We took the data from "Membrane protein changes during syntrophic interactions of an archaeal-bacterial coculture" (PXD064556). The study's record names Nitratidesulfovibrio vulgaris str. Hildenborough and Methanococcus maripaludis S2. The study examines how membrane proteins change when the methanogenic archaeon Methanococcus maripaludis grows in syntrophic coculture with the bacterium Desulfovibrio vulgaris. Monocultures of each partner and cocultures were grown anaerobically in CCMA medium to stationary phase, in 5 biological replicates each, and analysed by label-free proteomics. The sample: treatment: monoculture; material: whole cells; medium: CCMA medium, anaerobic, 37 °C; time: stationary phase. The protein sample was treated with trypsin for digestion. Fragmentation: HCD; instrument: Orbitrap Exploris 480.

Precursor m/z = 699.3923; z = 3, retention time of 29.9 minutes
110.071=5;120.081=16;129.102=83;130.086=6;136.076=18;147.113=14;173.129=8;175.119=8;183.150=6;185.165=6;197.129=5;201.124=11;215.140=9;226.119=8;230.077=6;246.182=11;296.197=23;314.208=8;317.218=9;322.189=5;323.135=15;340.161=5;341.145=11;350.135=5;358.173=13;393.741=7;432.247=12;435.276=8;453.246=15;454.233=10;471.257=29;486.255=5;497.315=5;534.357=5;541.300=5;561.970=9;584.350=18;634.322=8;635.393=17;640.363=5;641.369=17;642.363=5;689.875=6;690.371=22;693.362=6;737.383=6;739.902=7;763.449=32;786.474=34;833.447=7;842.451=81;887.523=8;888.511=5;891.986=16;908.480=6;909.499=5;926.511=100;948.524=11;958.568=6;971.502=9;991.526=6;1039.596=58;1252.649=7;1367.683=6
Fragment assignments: 147.113 y1 | 317.218 y3 | 432.247 y4 | 737.383 y13^2 | 842.451 y15^2 | 891.986 y16^2 | 948.524 y17^2 | 201.124 b2 | 314.208 b3 | 129.102 y1-H2O | 130.086 y1-NH3 | 833.447 y15-H2O^2 | 296.197 b3-H2O | 173.129 a2 | 454.233 internal PINE
Ranking:
1. VTIVPINEEERASIIN[+0.9840]GLK | favoured
2. VTIVPINEEERASILN[+0.9840]GLK | outside chance
These differ only by I and L, which have the same mass.